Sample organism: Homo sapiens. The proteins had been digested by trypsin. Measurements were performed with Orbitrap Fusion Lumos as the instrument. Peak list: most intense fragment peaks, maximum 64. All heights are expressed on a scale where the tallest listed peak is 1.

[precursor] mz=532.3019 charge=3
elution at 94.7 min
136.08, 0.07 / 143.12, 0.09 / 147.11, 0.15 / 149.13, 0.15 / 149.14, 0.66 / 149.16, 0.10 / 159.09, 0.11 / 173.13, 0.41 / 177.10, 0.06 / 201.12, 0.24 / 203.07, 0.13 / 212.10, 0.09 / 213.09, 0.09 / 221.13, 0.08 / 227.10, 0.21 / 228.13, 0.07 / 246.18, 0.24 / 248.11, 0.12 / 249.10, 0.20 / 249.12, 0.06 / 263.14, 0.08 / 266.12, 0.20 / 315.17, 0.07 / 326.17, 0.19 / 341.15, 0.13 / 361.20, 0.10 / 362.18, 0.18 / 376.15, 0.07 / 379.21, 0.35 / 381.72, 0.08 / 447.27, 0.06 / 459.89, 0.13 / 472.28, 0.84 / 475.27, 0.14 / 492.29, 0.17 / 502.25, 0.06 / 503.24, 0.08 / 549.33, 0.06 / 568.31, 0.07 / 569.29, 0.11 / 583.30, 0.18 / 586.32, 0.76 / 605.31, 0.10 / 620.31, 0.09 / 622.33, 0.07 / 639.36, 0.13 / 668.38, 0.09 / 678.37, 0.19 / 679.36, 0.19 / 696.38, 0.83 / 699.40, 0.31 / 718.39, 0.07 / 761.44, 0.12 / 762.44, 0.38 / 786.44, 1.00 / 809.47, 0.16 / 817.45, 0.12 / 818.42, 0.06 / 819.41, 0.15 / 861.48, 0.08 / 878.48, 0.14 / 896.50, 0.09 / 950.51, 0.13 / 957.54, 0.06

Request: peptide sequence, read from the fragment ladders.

Precursor m/z = 532.3019, charge = 3+, neutral mass = 1593.884 Da.

The y series is read from the C-terminus and starts from water plus a proton (19.018):
y1 147.11: +128.09 = K
y2 246.18: +99.07 = V
y4 472.28: +226.10 = a gap consistent with E + P
y5 586.32: +114.04 = N
y6 699.40: +113.08 = L/I
y7 786.44: +87.04 = S
Whole peptide (MH+) minus the last y ion: 808.45 = a gap that this step does not resolve

The b-ion series, read from the N-terminus, with a start of 1.007 (one proton):
b2 266.12: +265.11 = a gap consistent with H + Q
b3 379.21: +113.09 = L/I
b4 492.29: +113.08 = L/I
b5 639.36: +147.07 = F
b6 696.38: +57.02 = G
b7 809.47: +113.09 = L/I
b8 896.50: +87.03 = S

Result: [gap 265.11]LLFGLSLN[gap 226.10]VK, incomplete where a mass is shown. L = Leu or Ile.

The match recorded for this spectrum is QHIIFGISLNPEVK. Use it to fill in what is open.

265.11: QH, 265.117 by calculation
226.10: PE, 226.095 by calculation
Peptide mass: 1593.888 Da (calculated).

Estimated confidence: 0.99
Marked peaks: 147.11 -> y1 | 173.13 -> internal-IS-CO | 201.12 -> internal-IS | 212.10 -> internal-NP | 227.10 -> internal-PE | 228.13 -> internal-LN | 246.18 -> y2 | 248.11 -> b2-H2O | 249.10 -> b2-NH3 | 266.12 -> b2 | 315.17 -> internal-SLN | 326.17 -> internal-PEV | 341.15 -> internal-NPE | 361.20 -> b3-H2O | 362.18 -> b3-NH3 | 379.21 -> b3 | 472.28 -> y4 | 475.27 -> b4-NH3 | 492.29 -> b4 | 568.31 -> y5-H2O | 569.29 -> y5-NH3 | 586.32 -> y5 | 622.33 -> b5-NH3 | 639.36 -> b5 | 678.37 -> b6-H2O | 696.38 -> b6 | 699.40 -> y6 | 786.44 -> y7 | 809.47 -> b7 | 878.48 -> b8-H2O | 896.50 -> b8